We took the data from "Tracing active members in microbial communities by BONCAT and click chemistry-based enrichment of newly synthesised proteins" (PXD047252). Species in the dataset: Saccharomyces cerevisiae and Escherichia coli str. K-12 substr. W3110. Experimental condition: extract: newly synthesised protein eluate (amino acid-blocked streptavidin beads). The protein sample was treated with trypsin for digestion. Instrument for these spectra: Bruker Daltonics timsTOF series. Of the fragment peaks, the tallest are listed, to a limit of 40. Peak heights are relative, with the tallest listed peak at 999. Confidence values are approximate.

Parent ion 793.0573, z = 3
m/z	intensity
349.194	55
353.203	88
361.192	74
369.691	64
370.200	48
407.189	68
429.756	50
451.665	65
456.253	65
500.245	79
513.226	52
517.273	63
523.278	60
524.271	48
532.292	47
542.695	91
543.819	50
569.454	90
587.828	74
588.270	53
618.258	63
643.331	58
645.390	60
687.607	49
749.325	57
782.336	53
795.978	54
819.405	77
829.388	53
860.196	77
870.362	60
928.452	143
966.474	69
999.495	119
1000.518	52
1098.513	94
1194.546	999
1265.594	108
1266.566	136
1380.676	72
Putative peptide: ELAGVAGC[+57.0215]AVAIAPPEMYIDMAK
Reliability: 90%
Other candidates: none close
Modified residues: carbamidomethylation on C8; Monoisotopic mass: 2376.1528 Da; Explained intensity: 43%; Bonds covered: 6 of 22; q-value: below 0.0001; Protein's organism: Escherichia coli; Observed mass: 2376.150 Da
Annotated peaks:
349.194,y_3
523.278,b_6-H2O
618.258,int PPEMY
829.388,b_9
928.452,b_10
999.495,b_11
1194.546,y_10
1265.594,y_11